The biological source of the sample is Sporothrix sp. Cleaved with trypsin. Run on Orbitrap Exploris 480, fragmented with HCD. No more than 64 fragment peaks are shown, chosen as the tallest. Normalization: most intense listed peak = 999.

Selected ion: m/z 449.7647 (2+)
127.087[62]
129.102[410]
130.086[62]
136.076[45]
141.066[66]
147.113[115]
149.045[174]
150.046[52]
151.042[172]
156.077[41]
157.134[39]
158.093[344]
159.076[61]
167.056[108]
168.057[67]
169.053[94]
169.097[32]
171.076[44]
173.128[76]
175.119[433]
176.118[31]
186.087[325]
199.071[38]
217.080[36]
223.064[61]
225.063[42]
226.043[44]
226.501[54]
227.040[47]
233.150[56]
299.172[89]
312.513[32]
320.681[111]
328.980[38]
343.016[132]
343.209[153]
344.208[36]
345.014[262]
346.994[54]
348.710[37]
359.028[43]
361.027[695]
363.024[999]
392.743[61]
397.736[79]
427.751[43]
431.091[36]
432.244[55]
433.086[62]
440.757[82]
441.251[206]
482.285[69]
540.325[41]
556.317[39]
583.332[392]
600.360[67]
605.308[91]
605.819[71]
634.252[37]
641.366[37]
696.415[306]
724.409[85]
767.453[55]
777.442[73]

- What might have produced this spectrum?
  NAITRPAR
Confidence: 0.90

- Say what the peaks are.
  175.119 y1
343.209 y3
600.360 y5
392.743 y7^2
186.087 b2
299.172 b3
556.317 b5
724.409 b7
482.285 y4-17
583.332 y5-17
696.415 y6-17
348.710 y6-17^2
767.453 y7-17
158.093 a2
440.757 precursor-18^2
441.251 precursor-17^2